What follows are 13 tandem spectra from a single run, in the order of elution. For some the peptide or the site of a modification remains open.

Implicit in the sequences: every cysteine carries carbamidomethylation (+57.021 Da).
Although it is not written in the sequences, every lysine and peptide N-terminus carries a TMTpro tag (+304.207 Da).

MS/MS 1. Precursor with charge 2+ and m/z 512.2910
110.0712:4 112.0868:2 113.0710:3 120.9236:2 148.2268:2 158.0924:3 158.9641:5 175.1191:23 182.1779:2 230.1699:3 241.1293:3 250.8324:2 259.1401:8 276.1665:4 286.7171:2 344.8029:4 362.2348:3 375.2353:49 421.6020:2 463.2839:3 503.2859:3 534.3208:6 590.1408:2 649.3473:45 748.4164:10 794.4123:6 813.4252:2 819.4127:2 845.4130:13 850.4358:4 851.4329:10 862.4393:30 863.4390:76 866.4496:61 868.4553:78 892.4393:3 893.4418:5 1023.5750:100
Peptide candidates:
1. GTADVTR - high, 90%
Formula: C36[13C]7H75N11[15N]2O15
Monoisotopic mass: 1022.5681 Da
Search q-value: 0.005
From protein: Solute carrier family 2, facilitated glucose transporter member 1 (Slc2a1, P11167)
Protein positions: 233-239
Species: Rattus norvegicus
Ion assignments:
110.0712 4 ?
112.0868 2 imm R-NH3
113.0710 3 ?
120.9236 2 ?
148.2268 2 ?
158.0924 3 y1-NH3
158.9641 5 ?
175.1191 23 y1
182.1779 2 ?
230.1699 3 ?
241.1293 3 ?
250.8324 2 ?
259.1401 8 y2-NH3
276.1665 4 y2
286.7171 2 ?
344.8029 4 ?
362.2348 3 b1
375.2353 49 y3
421.6020 2 ?
463.2839 3 b2
503.2859 3 precursor-H2O 2+
534.3208 6 b3
590.1408 2 ?
649.3473 45 b4
748.4164 10 b5
794.4123 6 ?
813.4252 2 ?
819.4127 2 ?
845.4130 13 ?
850.4358 4 ?
851.4329 10 ?
862.4393 30 ?
863.4390 76 ?
866.4496 61 ?
868.4553 78 ?
892.4393 3 ?
893.4418 5 ?
1023.5750 100 precursor

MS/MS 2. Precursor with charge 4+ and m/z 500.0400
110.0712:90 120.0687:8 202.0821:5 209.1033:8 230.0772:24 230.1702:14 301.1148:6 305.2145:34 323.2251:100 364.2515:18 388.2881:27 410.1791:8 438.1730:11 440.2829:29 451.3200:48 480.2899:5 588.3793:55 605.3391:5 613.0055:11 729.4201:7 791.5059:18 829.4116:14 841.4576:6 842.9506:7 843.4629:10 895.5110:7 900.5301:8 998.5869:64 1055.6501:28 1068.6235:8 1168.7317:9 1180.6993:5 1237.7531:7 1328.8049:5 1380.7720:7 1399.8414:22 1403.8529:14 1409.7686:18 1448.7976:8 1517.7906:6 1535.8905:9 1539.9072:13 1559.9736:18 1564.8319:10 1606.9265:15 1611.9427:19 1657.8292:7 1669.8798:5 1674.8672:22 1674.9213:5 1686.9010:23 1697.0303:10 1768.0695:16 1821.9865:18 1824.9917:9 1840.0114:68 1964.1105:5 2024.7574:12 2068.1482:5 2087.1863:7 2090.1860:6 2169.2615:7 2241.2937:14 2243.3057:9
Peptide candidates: unassigned

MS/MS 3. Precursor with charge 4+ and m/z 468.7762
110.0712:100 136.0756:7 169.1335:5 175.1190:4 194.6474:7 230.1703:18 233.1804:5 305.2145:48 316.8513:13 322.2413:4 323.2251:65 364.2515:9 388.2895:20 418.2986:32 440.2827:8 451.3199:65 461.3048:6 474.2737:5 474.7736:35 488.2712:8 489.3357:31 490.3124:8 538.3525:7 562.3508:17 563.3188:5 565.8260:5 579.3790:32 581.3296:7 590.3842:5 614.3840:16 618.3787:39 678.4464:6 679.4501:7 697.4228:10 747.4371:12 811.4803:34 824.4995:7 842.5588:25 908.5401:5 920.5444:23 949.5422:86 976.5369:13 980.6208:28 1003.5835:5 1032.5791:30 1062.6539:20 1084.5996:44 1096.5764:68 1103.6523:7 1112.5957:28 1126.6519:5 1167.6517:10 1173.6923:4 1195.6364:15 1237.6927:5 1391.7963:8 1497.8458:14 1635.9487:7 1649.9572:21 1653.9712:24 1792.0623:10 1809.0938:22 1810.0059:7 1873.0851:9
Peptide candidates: no confident match

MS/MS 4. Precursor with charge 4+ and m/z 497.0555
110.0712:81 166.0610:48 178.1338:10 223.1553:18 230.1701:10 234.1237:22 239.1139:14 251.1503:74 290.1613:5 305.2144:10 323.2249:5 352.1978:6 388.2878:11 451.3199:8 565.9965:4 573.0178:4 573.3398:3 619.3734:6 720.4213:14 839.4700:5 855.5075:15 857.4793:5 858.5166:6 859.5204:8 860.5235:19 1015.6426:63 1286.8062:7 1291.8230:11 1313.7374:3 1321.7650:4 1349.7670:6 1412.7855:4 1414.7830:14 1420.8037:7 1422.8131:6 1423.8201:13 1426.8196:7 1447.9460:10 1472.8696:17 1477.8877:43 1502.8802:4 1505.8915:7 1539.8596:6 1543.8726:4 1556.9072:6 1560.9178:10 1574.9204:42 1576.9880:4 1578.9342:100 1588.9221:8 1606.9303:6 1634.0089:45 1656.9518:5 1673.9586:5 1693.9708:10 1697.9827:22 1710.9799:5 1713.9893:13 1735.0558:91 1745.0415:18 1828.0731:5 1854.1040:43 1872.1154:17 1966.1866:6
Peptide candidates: no peptide assigned

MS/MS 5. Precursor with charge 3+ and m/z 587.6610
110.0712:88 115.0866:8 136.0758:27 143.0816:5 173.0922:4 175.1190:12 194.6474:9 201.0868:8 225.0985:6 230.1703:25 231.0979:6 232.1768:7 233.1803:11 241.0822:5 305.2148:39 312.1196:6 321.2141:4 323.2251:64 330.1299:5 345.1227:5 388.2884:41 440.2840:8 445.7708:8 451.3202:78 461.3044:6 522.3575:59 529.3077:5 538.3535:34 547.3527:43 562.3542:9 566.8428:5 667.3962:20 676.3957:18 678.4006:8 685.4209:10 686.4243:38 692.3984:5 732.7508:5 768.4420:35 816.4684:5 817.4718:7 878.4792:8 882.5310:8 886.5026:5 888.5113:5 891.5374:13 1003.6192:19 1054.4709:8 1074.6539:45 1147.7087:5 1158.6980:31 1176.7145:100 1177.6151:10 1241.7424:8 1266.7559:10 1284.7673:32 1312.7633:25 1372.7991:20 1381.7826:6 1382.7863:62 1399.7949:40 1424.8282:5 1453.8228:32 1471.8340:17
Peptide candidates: unknown

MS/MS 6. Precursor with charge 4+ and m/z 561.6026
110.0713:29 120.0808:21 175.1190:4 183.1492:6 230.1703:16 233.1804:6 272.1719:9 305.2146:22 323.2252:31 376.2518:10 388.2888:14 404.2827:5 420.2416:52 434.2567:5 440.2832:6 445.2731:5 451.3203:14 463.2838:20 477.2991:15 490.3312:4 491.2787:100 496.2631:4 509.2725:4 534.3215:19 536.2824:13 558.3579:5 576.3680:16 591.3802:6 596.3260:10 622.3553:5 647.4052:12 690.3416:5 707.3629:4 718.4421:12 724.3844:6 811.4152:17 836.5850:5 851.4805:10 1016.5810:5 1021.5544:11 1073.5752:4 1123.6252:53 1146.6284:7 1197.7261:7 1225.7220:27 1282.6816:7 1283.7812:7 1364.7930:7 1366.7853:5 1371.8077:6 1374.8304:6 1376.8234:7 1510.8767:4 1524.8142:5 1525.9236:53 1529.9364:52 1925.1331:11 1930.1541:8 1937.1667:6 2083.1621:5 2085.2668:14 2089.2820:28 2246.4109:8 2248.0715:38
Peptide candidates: none found

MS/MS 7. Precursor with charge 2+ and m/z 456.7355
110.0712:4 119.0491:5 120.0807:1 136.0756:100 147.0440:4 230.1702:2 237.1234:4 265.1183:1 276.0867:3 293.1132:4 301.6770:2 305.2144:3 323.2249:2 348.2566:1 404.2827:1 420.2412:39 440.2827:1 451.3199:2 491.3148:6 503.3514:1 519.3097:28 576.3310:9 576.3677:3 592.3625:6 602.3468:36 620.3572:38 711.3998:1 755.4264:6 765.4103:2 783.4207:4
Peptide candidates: no reliable match

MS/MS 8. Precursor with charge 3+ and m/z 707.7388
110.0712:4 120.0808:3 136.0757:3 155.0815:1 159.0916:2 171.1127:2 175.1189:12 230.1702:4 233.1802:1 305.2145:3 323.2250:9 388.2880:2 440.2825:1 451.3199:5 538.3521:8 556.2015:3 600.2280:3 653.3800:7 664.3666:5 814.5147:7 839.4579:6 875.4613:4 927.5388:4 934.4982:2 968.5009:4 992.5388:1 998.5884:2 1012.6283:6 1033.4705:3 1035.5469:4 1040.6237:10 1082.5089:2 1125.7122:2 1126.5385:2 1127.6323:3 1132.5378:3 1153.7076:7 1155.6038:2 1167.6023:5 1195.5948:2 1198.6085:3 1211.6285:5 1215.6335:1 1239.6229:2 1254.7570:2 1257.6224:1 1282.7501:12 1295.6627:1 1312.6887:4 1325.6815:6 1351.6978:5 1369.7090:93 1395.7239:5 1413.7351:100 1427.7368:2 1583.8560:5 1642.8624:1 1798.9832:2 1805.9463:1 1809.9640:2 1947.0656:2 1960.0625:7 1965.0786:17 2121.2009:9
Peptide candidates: no reliable match

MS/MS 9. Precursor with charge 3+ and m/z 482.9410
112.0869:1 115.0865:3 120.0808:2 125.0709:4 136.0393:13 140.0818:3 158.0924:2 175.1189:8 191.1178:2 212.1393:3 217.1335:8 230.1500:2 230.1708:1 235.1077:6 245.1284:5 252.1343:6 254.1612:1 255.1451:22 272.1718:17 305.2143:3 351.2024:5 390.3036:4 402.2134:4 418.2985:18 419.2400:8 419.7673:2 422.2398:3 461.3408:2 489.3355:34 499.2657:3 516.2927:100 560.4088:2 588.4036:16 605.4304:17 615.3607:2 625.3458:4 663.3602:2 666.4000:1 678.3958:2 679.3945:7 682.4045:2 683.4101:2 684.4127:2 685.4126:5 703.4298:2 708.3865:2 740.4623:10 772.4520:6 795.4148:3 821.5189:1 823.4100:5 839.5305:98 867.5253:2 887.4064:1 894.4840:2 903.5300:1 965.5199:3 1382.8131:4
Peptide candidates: unidentified

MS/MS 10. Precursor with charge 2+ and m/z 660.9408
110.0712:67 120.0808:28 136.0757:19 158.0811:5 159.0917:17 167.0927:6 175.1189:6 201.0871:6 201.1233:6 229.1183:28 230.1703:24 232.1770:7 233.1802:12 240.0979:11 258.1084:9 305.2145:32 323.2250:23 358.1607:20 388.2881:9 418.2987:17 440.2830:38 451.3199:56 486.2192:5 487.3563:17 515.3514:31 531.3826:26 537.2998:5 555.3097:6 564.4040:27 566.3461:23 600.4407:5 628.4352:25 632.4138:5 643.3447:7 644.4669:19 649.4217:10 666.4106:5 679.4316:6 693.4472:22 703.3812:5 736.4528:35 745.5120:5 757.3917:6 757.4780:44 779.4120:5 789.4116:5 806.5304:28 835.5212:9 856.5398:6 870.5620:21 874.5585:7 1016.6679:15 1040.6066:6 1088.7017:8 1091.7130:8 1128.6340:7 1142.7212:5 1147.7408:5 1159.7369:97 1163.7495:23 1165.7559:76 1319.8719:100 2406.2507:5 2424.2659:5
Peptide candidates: none found

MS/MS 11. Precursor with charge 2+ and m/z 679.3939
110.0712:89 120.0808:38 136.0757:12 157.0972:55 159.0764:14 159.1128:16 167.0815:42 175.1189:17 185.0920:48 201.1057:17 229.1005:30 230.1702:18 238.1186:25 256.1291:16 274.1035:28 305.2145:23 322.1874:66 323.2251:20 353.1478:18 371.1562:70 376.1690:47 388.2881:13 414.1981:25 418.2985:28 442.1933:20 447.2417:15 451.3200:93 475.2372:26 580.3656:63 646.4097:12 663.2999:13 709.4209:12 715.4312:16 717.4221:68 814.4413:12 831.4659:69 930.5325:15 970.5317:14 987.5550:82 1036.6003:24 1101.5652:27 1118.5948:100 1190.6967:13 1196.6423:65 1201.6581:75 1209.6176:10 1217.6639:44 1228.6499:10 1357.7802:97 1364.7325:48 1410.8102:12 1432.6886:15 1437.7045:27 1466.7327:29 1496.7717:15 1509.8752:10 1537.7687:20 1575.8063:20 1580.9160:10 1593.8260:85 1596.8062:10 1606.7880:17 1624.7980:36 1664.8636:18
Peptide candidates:
1. IYQVLDFR - low, 40%
Ion assignments:
110.0712 89 ?
120.0808 38 imm F
136.0757 12 imm Y
157.0972 55 ?
159.0764 14 ?
159.1128 16 ?
167.0815 42 ?
175.1189 17 y1
185.0920 48 ?
201.1057 17 ?
229.1005 30 ?
230.1702 18 ?
238.1186 25 ?
256.1291 16 ?
274.1035 28 ?
305.2145 23 whole tag
322.1874 66 y2
323.2251 20 ?
353.1478 18 ?
371.1562 70 ?
376.1690 47 ?
388.2881 13 ?
414.1981 25 ?
418.2985 28 b1
442.1933 20 ?
447.2417 15 ?
451.3200 93 ?
475.2372 26 ?
580.3656 63 ?
646.4097 12 ?
663.2999 13 ?
709.4209 12 b3
715.4312 16 ?
717.4221 68 ?
814.4413 12 ?
831.4659 69 ?
930.5325 15 ?
970.5317 14 ?
987.5550 82 ?
1036.6003 24 b6
1101.5652 27 ?
1118.5948 100 ?
1190.6967 13 ?
1196.6423 65 ?
1201.6581 75 ?
1209.6176 10 ?
1217.6639 44 ?
1228.6499 10 ?
1357.7802 97 precursor
1364.7325 48 ?
1410.8102 12 ?
1432.6886 15 ?
1437.7045 27 ?
1466.7327 29 ?
1496.7717 15 ?
1509.8752 10 ?
1537.7687 20 ?
1575.8063 20 ?
1580.9160 10 ?
1593.8260 85 ?
1596.8062 10 ?
1606.7880 17 ?
1624.7980 36 ?
1664.8636 18 ?

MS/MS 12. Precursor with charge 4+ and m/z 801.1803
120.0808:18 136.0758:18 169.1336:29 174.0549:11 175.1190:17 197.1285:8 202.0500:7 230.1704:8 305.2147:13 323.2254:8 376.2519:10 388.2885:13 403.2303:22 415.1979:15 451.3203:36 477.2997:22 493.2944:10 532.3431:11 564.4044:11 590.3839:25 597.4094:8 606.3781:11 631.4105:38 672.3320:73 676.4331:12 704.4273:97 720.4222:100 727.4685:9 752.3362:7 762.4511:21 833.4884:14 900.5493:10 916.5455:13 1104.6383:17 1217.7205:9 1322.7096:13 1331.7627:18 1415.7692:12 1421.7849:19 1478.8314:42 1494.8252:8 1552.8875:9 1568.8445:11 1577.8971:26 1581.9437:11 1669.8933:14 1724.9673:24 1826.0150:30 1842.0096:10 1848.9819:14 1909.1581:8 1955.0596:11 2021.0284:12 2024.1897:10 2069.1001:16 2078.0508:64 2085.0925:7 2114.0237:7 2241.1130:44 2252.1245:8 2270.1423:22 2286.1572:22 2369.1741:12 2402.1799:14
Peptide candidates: unidentified

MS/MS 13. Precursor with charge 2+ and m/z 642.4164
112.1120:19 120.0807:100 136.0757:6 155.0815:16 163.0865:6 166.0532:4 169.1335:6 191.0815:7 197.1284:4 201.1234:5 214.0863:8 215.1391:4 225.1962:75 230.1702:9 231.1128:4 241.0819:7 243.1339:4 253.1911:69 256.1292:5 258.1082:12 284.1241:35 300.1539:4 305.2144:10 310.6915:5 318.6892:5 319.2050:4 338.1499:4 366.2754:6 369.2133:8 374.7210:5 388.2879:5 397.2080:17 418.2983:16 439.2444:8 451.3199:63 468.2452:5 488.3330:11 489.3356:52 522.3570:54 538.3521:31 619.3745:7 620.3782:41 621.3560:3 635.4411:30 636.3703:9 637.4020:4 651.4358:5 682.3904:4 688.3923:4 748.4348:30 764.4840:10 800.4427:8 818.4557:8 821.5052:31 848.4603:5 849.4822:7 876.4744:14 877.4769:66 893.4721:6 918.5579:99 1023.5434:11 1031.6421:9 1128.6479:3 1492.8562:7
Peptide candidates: no reliable match

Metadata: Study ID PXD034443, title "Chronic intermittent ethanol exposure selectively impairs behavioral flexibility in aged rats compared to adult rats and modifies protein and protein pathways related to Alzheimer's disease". Sample: Rattus norvegicus. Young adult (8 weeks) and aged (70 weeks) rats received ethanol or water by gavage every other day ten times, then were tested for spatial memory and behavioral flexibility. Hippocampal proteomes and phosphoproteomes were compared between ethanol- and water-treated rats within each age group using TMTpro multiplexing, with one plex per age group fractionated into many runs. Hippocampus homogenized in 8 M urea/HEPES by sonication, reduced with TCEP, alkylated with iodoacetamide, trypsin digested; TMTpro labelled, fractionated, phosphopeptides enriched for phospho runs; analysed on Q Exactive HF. Experimental condition: material: hippocampus; time: young adult (8 weeks old at start); tmt mix: ethanol gavage and water gavage rats; fraction: 14. Digestion of the proteins employed trypsin. The mass spectrometer used for acquisition was Q Exactive HF.